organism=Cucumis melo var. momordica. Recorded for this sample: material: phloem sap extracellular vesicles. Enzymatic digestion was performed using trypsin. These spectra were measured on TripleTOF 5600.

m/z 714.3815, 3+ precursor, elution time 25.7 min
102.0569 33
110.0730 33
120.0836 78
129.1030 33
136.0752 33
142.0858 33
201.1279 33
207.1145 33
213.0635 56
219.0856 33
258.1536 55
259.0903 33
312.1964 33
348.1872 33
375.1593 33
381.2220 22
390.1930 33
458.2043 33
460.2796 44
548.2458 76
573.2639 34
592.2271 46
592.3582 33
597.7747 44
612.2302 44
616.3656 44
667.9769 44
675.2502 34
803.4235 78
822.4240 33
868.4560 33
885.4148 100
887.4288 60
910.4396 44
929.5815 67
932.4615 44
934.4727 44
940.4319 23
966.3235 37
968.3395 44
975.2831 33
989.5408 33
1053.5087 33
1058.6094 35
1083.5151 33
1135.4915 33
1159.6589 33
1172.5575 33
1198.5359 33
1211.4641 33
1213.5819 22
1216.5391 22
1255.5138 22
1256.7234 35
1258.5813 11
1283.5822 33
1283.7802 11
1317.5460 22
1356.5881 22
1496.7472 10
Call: KFHGVSDNPTETIVNNLKK
How sure: 90%
Mods: none; Elemental formula: C94H153N27O30; Monoisotopic mass: 2140.1277 Da; Intensity explained: 28%; Backbone bonds with an ion: 6 of 18; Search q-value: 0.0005; From protein: Pyrrolidone-carboxylate peptidase 1 (E5676_scaffold16G004570, A0A5A7U980); Species: Cucumis melo; Neutral mass: 2140.123 Da; Stretches of unproven order: K1-H3, G4-N8, T12-V14, N15-K19
Peak identities: imm H = 110.0730 | imm F = 120.0836 | y1-18 = 129.1030 | b3^2 = 207.1145 | b2-18 = 258.1536 | b11-18^2 = 597.7747 | y5 = 616.3656 | b8 = 885.4148 | y8 = 929.5815 | y9 = 1058.6094 | b10 = 1083.5151 | y10 = 1159.6589 | y11 = 1256.7234